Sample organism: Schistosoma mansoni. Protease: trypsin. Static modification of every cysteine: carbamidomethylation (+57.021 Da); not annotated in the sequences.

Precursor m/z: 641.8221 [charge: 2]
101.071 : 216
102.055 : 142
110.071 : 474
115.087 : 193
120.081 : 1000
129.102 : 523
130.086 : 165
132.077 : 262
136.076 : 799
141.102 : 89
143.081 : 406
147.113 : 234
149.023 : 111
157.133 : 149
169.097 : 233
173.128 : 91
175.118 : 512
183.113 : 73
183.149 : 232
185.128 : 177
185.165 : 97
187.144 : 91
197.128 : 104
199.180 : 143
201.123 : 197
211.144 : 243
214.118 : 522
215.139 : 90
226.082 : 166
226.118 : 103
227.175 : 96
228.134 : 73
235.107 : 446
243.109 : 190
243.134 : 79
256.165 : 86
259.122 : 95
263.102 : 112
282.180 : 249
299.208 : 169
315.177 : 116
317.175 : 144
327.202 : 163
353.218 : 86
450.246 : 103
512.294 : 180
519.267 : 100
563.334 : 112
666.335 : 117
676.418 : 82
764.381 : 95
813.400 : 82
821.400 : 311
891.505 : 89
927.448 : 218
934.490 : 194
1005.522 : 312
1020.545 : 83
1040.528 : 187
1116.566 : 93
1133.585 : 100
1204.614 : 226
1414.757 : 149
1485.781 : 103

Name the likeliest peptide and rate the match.
NQLNFFGWTR
Confidence in the match: 99%
Other contenders: n/a

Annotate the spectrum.
y(1) +R 175.118, y(4) +GWT 519.267, y(5) +F 666.335, y(6) +F 813.400, y(7) +N 927.448, y(8) +L 1040.528, b(2) +NQ 243.109, b(7) 821.400, b(2)-NH3 226.082, immonium Q 101.071, immonium F 120.081

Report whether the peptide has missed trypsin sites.
No missed sites.

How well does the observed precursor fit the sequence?
The expected m/z is 641.8200, making the error +3.3 ppm.